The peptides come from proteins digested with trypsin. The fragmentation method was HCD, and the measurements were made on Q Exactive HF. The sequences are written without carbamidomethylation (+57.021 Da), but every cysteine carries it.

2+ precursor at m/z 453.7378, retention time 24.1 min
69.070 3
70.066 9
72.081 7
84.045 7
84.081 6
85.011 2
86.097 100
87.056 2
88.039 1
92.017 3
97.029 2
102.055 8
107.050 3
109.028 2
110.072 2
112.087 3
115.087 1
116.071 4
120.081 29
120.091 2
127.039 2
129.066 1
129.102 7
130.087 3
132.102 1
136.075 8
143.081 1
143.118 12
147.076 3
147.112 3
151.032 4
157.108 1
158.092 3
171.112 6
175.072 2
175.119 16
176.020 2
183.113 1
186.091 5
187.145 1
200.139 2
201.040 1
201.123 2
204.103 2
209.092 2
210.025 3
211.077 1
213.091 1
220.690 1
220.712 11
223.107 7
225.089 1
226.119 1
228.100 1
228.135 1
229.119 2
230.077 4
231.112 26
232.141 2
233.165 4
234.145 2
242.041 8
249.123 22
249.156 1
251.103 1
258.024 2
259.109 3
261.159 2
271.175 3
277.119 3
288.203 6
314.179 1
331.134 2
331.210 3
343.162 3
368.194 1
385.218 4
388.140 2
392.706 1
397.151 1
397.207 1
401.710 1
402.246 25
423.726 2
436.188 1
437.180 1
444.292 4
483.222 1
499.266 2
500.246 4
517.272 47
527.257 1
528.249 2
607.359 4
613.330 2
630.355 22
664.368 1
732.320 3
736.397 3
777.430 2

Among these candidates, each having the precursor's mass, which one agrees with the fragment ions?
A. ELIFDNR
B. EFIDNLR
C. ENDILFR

Select B (EFIDNLR). Matching the b and y ions to the spectrum gives 2 for A, 7 for B and 2 for C.

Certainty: high
What each peak is: [(175.119, "y1"), (288.203, "y2"), (402.246, "y3"), (517.272, "y4"), (630.355, "y5"), (777.430, "y6"), (277.119, "b2"), (157.108, "y1-18"), (158.092, "y1-17"), (271.175, "y2-17"), (385.218, "y3-17"), (499.266, "y4-18"), (500.246, "y4-17"), (613.330, "y5-17"), (259.109, "b2-18"), (102.055, "a1"), (249.123, "a2"), (200.139, "int(NL-28)"), (201.123, "int(ID-28)"), (228.135, "int(NL)"), (229.119, "int(ID)"), (230.077, "int(DN)"), (233.165, "int(FI-28)"), (261.159, "int(FI)"), (343.162, "int(IDN)"), (84.045, "Imm-E-18"), (86.097, "Imm-L/I"), (87.056, "Imm-N"), (88.039, "Imm-D"), (112.087, "Imm-R-17"), (120.081, "Imm-F")]